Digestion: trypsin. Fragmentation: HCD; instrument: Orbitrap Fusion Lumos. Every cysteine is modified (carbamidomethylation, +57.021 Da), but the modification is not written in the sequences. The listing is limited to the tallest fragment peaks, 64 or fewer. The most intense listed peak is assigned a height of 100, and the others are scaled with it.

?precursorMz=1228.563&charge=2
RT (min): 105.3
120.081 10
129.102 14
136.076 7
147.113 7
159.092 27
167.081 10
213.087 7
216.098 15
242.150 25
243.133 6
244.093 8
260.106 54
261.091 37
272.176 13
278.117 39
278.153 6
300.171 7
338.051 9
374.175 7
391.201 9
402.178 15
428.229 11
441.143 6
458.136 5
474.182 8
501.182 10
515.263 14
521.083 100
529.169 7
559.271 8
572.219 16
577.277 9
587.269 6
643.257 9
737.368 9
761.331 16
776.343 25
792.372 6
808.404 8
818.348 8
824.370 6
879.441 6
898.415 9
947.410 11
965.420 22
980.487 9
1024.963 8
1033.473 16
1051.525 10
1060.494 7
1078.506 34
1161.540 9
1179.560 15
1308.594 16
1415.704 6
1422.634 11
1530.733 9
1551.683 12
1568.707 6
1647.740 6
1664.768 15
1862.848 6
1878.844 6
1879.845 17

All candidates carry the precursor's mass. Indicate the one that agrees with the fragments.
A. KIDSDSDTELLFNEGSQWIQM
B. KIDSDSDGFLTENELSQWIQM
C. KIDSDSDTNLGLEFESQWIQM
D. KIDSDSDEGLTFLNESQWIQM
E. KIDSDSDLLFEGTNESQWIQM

KIDSDSDGFLTENELSQWIQM, listed as B. Ion types: b and y; matched: 9 for A, 17 for B, 9 for C, 13 for D and 9 for E.

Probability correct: 99%
Marked peaks: 260.11 y2-H2O, 278.12 y2, 261.09 y2-NH3, 1078.51 b10, 159.09 immonium W, 242.15 int. IQ, 776.34 b14++, 965.42 b9, 1879.85 b17, 1308.59 b12, 761.33 b7, 1033.47 b18++, 216.10 int. SQ, 1664.77 b15, 1179.56 b11, 402.18 int. SQW, 515.26 int. LSQW, 272.18 int. WI-CO, 1551.68 b14, 1422.63 b13, 428.23 int. QWI, 947.41 b9-H2O, 120.08 immonium F, 391.20 y3, 1161.54 b11-H2O, 577.28 y4, 474.18 int. TENE, 244.09 int. EN, 559.27 b5, 818.35 b8, 1024.96 b18-NH3++, 374.18 y3-NH3, 1060.49 b10-H2O, 300.17 int. WI, 824.37 b15-NH3++, 792.37 y6, 1647.74 b15-NH3, 243.13 int. EL